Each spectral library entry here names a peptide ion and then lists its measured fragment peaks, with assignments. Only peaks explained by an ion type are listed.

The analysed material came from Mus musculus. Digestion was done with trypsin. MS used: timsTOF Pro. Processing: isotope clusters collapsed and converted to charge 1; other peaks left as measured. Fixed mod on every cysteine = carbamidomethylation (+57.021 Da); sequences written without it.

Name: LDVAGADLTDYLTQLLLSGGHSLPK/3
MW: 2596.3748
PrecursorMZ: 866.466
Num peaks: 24
328.190 8 b3
399.225 10 b4
444.281 17 y4
499.287 9 a6
527.274 9 b6
581.332 7 y5
695.381 25 y7
755.391 12 b8
782.412 71 y8
895.499 85 y9
1008.589 50 y10
1091.577 9 y21-NH3++
1100.091 46 y21++
1121.655 23 y11
1126.595 8 y22-H2O++
1247.612 14 b12
1249.723 12 y12
1350.766 16 y13
1589.808 17 b15
1741.945 9 y16
1842.992 25 y17
2142.137 34 y20
2270.209 100 y22
2484.300 20 y24
Chance of being right: 99%

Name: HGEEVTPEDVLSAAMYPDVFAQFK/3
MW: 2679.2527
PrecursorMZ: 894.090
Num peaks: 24
312.153 4 internal PDV
459.220 3 internal PDVF
493.270 7 y4
552.242 5 b5
635.275 3 b6-H2O
638.294 36 b12-H2O++
640.341 4 y5
653.288 46 b6
737.863 2 y13++
879.385 3 b8
951.491 99 y8
994.408 38 b9
1093.475 57 b10
1114.556 67 y9
1206.562 45 b11
1245.596 5 y10
1293.594 29 b12
1316.630 13 y11
1346.620 100 b13-H2O
1364.634 13 b13
1435.671 93 b14
1566.715 10 b15
1587.785 6 y14
1729.769 6 b16
Chance of being right: 99%

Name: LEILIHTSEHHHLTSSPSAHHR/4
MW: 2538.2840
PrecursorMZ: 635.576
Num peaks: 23
215.137 13 a2
217.080 11 internal SE
243.129 35 b2
356.214 22 b3
469.298 17 b4
520.269 25 y4
538.276 18 y10-NH3++
582.383 13 b5
589.307 35 y5-H2O
607.300 60 y5
704.353 58 y6
752.370 16 y13++
791.388 19 y7
878.419 58 y8
901.917 13 y16-H2O++
910.933 38 y16++
962.433 13 y9-NH3
979.461 100 y9
1092.552 61 y10
1229.615 38 y11
1939.895 40 y17-H2O
2070.999 22 y18
2297.180 12 y20
Chance of being right: 99%